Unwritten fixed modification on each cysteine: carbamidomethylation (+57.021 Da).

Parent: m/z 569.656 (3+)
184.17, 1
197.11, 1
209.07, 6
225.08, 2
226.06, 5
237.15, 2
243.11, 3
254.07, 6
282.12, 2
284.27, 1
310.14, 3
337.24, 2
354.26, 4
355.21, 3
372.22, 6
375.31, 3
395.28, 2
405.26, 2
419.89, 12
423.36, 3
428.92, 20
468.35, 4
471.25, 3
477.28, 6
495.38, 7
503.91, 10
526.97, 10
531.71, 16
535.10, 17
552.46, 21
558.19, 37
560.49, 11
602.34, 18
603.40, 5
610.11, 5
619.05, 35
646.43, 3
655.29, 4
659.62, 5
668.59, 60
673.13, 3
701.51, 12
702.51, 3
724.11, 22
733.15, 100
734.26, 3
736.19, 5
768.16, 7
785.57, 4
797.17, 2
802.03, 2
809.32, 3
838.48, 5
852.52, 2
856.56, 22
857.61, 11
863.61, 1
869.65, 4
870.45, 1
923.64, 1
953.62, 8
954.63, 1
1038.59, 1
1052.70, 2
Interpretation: NKEVLAVDHVNLSIR (prob. 0.99)
Molecular formula: C74H127N23O23
Explained intensity: 60%
Cleavages seen: 10 of 14
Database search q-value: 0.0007
Protein: Methionine import ATP-binding protein MetN 2 (metN2, Q99VG8)
Measured neutral mass: 1705.946 Da
Peak assignments:
243.11,b2
354.26,b3-H2O
372.22,b3
375.31,y3
419.89,y7^2
471.25,b4
477.28,y8^2
503.91,b9^2
526.97,y9^2
531.71,y14^3
602.34,y5
603.40,y5 iso1
619.05,y11^2
655.29,b6
668.59,y12^2
701.51,y6
702.51,y6 iso1
724.11,y13-H2O^2
733.15,y13^2
797.17,y14^2
838.48,y7
869.65,b8
953.62,y8
954.63,y8 iso1
1052.70,y9

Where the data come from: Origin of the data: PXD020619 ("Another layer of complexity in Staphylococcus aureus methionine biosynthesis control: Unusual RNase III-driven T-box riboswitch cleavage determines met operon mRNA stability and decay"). The biological source of the sample is Staphylococcus aureus subsp. aureus str. Newman. Sample details: strain: Newman; material: cells; medium: chemically defined medium without methionine; treatment: methionine addition after methionine deprivation; dose: 10 mM methionine. The digest was prepared with trypsin. Fragment tolerance: 0.5 m/z.